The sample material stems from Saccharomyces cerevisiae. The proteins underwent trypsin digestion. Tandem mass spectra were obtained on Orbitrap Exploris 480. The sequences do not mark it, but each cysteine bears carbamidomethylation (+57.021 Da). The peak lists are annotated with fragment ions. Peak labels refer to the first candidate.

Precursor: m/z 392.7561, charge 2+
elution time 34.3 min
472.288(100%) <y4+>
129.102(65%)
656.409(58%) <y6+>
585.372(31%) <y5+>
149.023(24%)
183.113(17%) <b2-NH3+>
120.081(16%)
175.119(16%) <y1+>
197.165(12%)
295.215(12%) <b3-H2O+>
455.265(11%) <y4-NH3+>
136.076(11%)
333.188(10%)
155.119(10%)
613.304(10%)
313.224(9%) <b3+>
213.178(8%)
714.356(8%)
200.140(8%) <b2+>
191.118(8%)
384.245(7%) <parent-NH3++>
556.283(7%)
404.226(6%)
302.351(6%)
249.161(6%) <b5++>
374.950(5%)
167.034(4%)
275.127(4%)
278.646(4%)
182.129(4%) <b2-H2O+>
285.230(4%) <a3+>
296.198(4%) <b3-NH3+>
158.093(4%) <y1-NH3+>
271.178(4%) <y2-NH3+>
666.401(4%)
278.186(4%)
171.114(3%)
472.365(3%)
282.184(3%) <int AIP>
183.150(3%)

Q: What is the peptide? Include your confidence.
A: KAIPSIR
P(correct): 99%

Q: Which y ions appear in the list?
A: y1, y4, y5 and y6.

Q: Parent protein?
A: Large ribosomal subunit protein uL24m (MRPL40, P36534), residues 221 to 227.

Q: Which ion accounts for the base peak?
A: The peak at m/z 472.288 is assigned to y4+, which represents the last 4 residues (PSIR), charge 1+.

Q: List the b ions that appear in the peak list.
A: b2, b3 and b5.